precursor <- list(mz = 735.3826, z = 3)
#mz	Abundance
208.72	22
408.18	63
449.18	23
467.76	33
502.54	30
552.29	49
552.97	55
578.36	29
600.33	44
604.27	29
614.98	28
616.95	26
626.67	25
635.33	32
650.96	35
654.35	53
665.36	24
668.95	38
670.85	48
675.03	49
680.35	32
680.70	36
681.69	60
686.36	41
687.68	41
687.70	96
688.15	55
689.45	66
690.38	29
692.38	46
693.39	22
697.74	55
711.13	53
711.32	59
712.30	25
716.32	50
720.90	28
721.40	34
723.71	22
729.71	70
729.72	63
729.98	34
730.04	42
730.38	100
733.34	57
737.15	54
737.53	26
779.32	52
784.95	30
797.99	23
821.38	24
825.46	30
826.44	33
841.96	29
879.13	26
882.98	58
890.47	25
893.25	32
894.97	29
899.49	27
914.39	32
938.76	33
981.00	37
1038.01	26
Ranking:
* (ac)-TTYNNKGPKPERGRFLHF (0.90)
Modifications: acetylation on the N-terminus; Molecular formula: C100H150N30O27; Precursor mass error: -1.2 ppm; Explained intensity: 18%; Source protein: 4-hydroxyphenylpyruvate dioxygenase (Hpd, P49429); Protein positions: 2-19; Neutral mass: 2203.126 Da; Stretches of unproven order: T2-Y3, P8-F15, L16-F18
Annotated peaks:
692.38,y11++
720.90,y12++
784.95,y13++
841.96,y14++
687.70,y17+++
408.18,b3
821.38,b7
894.97,b15++
890.47,y15-NH3++
729.71,p-NH3+++
721.40,y12++ isotope

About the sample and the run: Sampled organism(s): Mus musculus. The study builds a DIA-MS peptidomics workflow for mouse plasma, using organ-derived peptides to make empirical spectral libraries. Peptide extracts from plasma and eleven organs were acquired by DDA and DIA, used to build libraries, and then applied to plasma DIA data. Experimental condition: material: liver; extract: endogenous peptide extract. Prep note: protease digestion skipped. The experiment used timsTOF HT as its mass spectrometer.